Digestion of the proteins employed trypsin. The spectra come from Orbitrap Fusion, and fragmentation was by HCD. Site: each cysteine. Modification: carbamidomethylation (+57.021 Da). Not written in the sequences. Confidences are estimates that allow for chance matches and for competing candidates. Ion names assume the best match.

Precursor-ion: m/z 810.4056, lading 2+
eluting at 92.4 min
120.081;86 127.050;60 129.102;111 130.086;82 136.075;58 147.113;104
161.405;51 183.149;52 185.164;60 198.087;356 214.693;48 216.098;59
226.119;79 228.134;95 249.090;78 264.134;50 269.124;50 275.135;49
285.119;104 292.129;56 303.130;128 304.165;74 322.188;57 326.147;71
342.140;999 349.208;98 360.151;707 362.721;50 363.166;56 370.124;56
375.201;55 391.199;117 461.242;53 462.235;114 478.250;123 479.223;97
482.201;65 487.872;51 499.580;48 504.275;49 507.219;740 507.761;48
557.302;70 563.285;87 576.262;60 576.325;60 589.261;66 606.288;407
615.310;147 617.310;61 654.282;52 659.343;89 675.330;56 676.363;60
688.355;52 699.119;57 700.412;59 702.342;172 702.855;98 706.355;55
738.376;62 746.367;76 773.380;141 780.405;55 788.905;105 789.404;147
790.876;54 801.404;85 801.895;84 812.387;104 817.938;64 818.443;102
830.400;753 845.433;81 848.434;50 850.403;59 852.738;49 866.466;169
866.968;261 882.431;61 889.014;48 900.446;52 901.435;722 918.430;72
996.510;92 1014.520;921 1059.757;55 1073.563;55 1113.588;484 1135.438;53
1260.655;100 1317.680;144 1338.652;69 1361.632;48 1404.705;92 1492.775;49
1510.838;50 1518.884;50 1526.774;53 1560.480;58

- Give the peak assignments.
  120.081 -> Imm-F | 129.102 -> y1-H2O | 130.086 -> y1-NH3 | 147.113 -> y1 | 198.087 -> b2-H2O | 216.098 -> b2 | 275.135 -> a3 | 285.119 -> b3-H2O | 292.129 -> internal-SGF | 303.130 -> b3 | 304.165 -> internal-GFV | 342.140 -> b4-H2O | 349.208 -> y3 | 360.151 -> b4 | 363.166 -> internal-ASGF | 391.199 -> internal-SGFV | 478.250 -> y4 | 479.223 -> a5 | 507.219 -> b5 | 507.761 -> y10++ | 557.302 -> y11++ | 606.288 -> b6 | 615.310 -> y5 | 659.343 -> y13++ | 702.342 -> y6 | 702.855 -> y14++ | 738.376 -> y15++ | 773.380 -> y7 | 801.404 -> prec-H2O++ | 801.895 -> prec-NH3++ | 812.387 -> y8-H2O | 830.400 -> y8 | 901.435 -> y9 | 996.510 -> y10-H2O | 1014.520 -> y10 | 1113.588 -> y11 | 1260.655 -> y12 | 1317.680 -> y13 | 1404.705 -> y14

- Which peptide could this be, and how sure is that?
  1) (+43.01)-TASGFVLAGASHETTK (90%)

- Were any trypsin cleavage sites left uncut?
  None present.